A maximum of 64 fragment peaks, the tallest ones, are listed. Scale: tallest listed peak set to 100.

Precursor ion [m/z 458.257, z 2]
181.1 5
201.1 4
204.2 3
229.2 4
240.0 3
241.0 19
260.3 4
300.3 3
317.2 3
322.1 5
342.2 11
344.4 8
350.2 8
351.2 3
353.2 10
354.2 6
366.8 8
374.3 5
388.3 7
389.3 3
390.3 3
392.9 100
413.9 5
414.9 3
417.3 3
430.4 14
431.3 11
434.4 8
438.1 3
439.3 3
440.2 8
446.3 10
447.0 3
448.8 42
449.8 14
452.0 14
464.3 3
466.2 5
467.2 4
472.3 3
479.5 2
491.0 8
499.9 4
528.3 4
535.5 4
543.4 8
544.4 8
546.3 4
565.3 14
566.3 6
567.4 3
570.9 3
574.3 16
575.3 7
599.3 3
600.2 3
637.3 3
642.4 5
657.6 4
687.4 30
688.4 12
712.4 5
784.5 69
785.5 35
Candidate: MPLWALGK - 99%
Theoretical neutral mass: 914.5048 Da
Intensity explained: 57%
Cleavages seen: 6 of 7
Measured neutral mass: 914.499 Da
Order not shown by the fragments: G7-K8
Assigned peaks: y7^2 = 392.9 | y7 = 784.5 | parent-H2O^2 = 448.8 | y7 13C = 785.5 | y6 = 687.4 | y5 = 574.3 | y6 13C = 688.4 | b3 = 342.2 | y6^2 = 344.4 | y4 = 388.3 | y5 13C = 575.3 | b6 = 712.4 | a2 = 201.1 | b2 = 229.2 | b4 = 528.3 | y2 = 204.2 | y3-NH3 = 300.3 | y3 = 317.2 | b5 = 599.3

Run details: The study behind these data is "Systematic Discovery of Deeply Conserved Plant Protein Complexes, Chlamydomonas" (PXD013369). The sample analysed here came from Chlamydomonas reinhardtii. Experimental condition: run type: fraction series; strain: UTEX 2337 (cell wall-less); material: whole cells; extract: nuclear extract (CelLytic PN kit); method: size exclusion fractionation (BioSep-SEC-s4000), Orbitrap Fusion; fraction: 34. Digested with trypsin. The fragment scans are low resolution (about ±0.5 m/z).